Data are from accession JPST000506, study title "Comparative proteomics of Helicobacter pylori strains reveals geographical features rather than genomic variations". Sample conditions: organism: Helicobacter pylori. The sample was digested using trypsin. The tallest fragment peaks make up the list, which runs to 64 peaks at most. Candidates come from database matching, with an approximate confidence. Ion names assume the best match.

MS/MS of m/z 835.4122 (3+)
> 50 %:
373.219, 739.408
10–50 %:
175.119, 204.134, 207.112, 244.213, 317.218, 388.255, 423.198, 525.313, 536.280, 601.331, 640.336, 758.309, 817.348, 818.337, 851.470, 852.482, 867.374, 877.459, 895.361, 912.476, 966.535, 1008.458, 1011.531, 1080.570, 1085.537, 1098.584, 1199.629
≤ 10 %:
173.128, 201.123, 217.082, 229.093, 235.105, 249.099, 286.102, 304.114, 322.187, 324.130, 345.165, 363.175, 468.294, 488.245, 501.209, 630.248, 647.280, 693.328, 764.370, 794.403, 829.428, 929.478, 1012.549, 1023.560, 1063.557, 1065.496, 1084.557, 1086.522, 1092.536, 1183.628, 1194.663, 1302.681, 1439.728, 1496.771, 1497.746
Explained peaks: none made
Hits: not identified
Measured neutral mass: 2503.215 Da